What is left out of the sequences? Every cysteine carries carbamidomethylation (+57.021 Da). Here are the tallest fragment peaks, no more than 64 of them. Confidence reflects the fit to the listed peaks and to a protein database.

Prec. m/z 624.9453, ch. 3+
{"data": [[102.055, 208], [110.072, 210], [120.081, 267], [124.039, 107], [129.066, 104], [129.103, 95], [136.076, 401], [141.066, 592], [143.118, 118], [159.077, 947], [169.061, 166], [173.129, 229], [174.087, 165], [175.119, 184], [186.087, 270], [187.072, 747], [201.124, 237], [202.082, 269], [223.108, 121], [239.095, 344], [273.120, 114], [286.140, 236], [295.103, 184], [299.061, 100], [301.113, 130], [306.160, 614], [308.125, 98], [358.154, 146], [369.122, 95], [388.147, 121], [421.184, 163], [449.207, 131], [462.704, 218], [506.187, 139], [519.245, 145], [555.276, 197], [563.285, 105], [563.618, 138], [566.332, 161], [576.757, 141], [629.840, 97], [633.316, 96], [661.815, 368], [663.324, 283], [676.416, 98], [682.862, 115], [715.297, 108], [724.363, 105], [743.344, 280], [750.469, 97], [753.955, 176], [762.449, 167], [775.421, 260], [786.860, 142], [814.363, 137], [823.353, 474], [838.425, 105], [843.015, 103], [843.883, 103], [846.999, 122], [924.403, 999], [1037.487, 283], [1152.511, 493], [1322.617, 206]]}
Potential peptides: {"GENSYGLDITCKDMRN": "very strong, 99%"}
Mods: only the fixed ones; Formula: C75H121N23O29S2; Monoisotopic mass: 1871.8142 Da; Source protein: Myotubularin (MTM1, Q13496); Order not fixed by the main ion series: G1-E2, G6-L7, K12-N16
Annotated peaks: y_5+ = 663.32, y_6+ = 823.35, y_7+ = 924.40, y_7++ = 462.70, y_8+ = 1037.49, y_8++ = 519.25, y_9+ = 1152.51, y_9++ = 576.76, y_11+ = 1322.62, y_11++ = 661.82, y_12++ = 743.34, y_13++ = 786.86, y_14++ = 843.88, b_2+ = 187.07, b_3+ = 301.11, b_4+ = 388.15, b_2-H2O+ = 169.06, a_2+ = 159.08, a_3+ = 273.12, int NS-CO = 174.09, int NS = 202.08, int GLD = 286.14, int SYG = 308.13, immonium E = 102.06, immonium Y = 136.08

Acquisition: Material from Homo sapiens was analysed. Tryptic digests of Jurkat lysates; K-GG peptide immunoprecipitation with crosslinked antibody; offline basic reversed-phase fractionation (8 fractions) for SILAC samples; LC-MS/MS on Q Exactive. Sample conditions: strain: Jurkat; extract: K-GG peptide immunoprecipitation; method: SILAC triple labelling (light/medium/heavy), basic reversed-phase fractionation; fraction: basic reversed-phase fraction 6. Fragmentation: HCD.